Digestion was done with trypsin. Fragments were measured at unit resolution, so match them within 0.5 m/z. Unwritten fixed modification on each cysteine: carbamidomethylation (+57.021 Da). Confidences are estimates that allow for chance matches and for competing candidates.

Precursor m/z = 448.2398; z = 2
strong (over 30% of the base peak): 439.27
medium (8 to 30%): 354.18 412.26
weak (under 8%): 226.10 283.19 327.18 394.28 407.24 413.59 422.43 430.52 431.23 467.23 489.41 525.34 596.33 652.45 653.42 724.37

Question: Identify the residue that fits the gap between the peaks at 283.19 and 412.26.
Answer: They sit 129.07 apart, and that matches glutamate (E) (residue mass 129.04).

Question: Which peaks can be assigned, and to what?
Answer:
283.19	y(3) +GAK[+8.0142]
412.26	y(4) +E
525.34	y(5) +I
394.28	y(4)-H2O
354.18	b(3)-NH3
467.23	b(4)-NH3
596.33	b(5)-NH3
652.45	b(6)-H2O
724.37	b(7)-NH3
439.27	precursor-H2O++

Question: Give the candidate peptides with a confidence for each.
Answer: {"QNQIEGAK[+8.0142]": "very high"}

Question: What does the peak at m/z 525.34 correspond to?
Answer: The identity of the m/z 525.34 peak is y(5): the last 5 residues (IEGAK), charge 1+.

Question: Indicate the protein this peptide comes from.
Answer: Orotate phosphoribosyltransferase (pyrE, P65916), residues 103 to 110.

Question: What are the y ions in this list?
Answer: y3, y4 and y5.